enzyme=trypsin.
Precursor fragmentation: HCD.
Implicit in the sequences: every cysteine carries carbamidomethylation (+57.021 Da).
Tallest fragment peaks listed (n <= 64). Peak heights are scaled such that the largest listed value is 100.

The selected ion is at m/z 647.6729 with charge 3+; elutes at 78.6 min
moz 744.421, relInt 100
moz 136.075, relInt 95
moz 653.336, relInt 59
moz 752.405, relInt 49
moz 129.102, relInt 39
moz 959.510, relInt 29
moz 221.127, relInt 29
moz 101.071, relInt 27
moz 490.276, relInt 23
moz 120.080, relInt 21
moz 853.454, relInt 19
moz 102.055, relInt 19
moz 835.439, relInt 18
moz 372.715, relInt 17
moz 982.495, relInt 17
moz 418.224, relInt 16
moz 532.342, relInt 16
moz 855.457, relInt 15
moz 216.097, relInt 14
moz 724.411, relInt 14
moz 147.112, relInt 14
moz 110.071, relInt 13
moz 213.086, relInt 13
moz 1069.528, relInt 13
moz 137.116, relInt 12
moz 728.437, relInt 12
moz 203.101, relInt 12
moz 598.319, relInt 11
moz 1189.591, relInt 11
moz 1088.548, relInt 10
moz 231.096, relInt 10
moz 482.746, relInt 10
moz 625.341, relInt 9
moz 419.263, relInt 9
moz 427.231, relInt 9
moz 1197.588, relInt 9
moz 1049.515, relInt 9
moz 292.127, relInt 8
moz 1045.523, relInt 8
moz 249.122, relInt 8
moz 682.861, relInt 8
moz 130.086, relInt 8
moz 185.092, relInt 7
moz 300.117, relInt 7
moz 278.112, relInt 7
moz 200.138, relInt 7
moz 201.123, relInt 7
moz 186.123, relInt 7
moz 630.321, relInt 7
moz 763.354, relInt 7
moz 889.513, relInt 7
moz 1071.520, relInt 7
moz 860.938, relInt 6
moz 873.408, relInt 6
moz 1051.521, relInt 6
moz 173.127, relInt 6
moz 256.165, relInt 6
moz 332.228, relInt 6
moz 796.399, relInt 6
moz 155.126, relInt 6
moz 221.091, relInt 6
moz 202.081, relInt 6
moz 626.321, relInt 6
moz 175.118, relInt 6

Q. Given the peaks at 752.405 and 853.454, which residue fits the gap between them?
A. The residue mass of threonine (T) is 101.048, which matches the gap of 101.049.

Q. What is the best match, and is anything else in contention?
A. RFSVYVTESQPDLSGKK [0.99]

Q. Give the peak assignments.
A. 101.07 imm. Q, 102.06 imm. E, 120.08 imm. F, 129.10 y1-H2O, 130.09 y1-NH3, 136.08 imm. Y, 147.11 y1, 173.13 internal VT-CO, 185.09 internal PD-CO, 186.12 internal GK, 201.12 internal VT, 203.10 internal TE-CO, 213.09 internal PD, 216.10 internal SQ, 231.10 internal TE, 332.23 y3, 372.72 y7^2+, 418.22 b7-H2O^2+, 419.26 y4, 427.23 b7^2+, 482.75 b8-H2O^2+, 490.28 b4, 532.34 y5, 598.32 internal PDLSGK, 625.34 a5, 653.34 b5, 724.41 a6, 744.42 y7, 752.41 b6, 835.44 b7-H2O, 853.45 b7, 855.46 y8-NH3, 959.51 y9, 982.50 b8, 1051.52 b9-H2O, 1069.53 b9, 1071.52 y10-NH3, 1088.55 y10, 1189.59 y11, 1197.59 b10

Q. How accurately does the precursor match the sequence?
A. Compared with the calculated m/z (647.6741), the error amounts to -1.8 ppm.

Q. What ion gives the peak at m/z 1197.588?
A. m/z: 1197.588 | Ion: b10 | Description: the first 10 residues (RFSVYVTESQ), charge 1+

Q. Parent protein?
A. Translation initiation factor eIF2B subunit alpha (EIF2B1, Q14232), residues 147 to 163.

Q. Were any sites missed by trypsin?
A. 2 left uncut: after R1 and K16.